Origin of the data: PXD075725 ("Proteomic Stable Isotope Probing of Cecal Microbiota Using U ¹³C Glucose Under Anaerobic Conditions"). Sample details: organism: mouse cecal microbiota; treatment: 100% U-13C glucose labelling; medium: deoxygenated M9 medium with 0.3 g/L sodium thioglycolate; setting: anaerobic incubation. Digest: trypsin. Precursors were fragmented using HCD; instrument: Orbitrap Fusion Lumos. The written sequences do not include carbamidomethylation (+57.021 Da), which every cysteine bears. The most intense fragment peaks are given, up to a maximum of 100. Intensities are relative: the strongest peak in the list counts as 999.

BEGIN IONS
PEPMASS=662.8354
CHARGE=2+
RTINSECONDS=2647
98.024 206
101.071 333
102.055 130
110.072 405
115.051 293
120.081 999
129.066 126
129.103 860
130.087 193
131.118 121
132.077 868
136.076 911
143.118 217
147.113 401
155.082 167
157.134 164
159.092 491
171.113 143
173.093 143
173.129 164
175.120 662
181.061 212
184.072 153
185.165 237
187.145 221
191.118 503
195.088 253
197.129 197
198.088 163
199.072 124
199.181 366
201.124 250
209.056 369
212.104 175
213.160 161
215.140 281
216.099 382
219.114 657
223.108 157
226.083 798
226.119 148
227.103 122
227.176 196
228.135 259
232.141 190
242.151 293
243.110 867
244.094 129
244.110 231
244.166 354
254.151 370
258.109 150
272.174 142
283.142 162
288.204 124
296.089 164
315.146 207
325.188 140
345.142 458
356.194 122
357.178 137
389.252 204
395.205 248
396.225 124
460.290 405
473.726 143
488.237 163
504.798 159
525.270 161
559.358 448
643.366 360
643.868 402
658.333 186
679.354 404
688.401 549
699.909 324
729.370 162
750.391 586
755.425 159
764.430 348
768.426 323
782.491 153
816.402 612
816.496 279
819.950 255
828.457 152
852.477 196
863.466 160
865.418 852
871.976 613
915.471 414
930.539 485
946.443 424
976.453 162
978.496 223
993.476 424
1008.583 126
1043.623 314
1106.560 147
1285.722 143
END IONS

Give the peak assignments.
  101.07 imm. Q
  120.08 imm. F
  136.08 imm. Y
  175.12 y1
  191.12 a2
  219.11 b2
  232.14 y2
  244.09 internal DAG
  356.19 internal AGNI
  357.18 internal LQD
  395.21 y3
  488.24 y9-H2O^2
  679.35 y6
  750.39 y7
  865.42 y8
  976.45 y9-NH3
  993.48 y9
  1106.56 y10

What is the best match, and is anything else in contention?
FALQDAGNIYGR [0.99]
Likely also present: NQSQEINQLNKEVATLR (3+, m/z 662.35): b2 243.11, y2 288.20, y3 389.25, y4 460.29, y5 559.36, y6 688.40, y7 816.50, y8 930.54, y9 1043.62, y11 1285.72